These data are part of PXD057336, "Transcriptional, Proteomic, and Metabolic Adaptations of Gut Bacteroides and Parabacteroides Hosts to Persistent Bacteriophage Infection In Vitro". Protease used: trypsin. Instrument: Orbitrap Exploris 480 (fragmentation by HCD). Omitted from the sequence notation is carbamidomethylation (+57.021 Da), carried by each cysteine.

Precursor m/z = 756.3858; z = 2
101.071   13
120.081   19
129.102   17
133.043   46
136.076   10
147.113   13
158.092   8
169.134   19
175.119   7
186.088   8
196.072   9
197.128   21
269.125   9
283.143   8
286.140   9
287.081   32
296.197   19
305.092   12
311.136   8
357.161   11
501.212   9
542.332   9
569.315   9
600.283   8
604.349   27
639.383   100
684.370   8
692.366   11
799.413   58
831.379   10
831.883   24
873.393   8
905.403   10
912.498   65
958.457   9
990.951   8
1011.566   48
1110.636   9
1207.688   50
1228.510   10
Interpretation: GSCPVVLCPPGAGIK 99%
Elemental formula: C65H110N18O19S2; Calculated monoisotopic mass: 1510.7636 Da; Precursor error: -4.3 ppm; Intensity explained: 77%; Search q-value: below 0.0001; Precursor neutral mass: 1510.757 Da; Residues whose order the peaks leave open: G1-S2, P10-I14
Ions assigned:
101.071   13 <none>
120.081   19 <none>
129.102   17 <y1-H2O+>
133.043   46 <imm. C(cam)>
136.076   10 <none>
147.113   13 <y1+>
158.092   8 <none>
169.134   19 <internal PV-CO>
175.119   7 <none>
186.088   8 <internal GAG>
196.072   9 <none>
197.128   21 <internal PV>
269.125   9 <none>
283.143   8 <none>
286.140   9 <none>
287.081   32 <b3-H2O+>
296.197   19 <internal PVV>
305.092   12 <b3+>
311.136   8 <none>
357.161   11 <internal CPV>
501.212   9 <b5+>
542.332   9 <y6+>
569.315   9 <internal PVVLC>
600.283   8 <b6+>
604.349   27 <y12++>
639.383   100 <y7+>
684.370   8 <y13++>
692.366   11 <none>
799.413   58 <y8+>
831.379   10 <none>
831.883   24 <none>
873.393   8 <b8+>
905.403   10 <none>
912.498   65 <y9+>
958.457   9 <none>
990.951   8 <none>
1011.566   48 <y10+>
1110.636   9 <y11+>
1207.688   50 <y12+>
1228.510   10 <none>